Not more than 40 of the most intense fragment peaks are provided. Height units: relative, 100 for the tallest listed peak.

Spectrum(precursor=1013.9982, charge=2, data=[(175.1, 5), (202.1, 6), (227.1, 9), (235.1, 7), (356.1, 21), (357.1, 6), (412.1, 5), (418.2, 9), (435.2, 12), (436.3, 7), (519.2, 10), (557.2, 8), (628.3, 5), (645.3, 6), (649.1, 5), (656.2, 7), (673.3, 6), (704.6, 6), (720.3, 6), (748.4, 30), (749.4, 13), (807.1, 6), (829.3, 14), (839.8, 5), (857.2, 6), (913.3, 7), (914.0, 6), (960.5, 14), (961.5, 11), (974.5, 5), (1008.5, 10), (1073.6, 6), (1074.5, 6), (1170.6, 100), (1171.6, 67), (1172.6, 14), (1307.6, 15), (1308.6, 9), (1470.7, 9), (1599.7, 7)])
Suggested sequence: SNPEEYHPLPDLSIPYR (very high, 99%)
Mods: none; Monoisotopic mass: 2025.9796 Da; Matched intensity: 71%; Protein match: Uncharacterized protein (Tery_2960, Q110F3); Species: Trichodesmium erythraeum; Observed mass: 2025.982 Da
Ions assigned:
175.1,y1
435.2,y3
748.4,y6
960.5,y8
1073.6,y9
1170.6,y10
1307.6,y11
1470.7,y12
1599.7,y13
913.3,y15++
202.1,b2
557.2,b5
720.3,b6
857.2,b7
418.2,y3-NH3
645.3,y11-H2O++
829.3,a7
749.4,y6 M+1
961.5,y8 M+1
1171.6,y10 M+1
1308.6,y11 M+1

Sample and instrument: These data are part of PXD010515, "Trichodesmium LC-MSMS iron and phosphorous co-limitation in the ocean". The biological material was derived from Trichodesmium erythraeum IMS101. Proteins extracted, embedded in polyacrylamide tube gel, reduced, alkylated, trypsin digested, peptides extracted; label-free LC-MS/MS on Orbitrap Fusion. Recorded for this sample: strain: IMS101. The enzyme used for digestion was trypsin. The mass spectrometer used for acquisition was Orbitrap Fusion. Fragment m/z values are accurate only to about 0.5.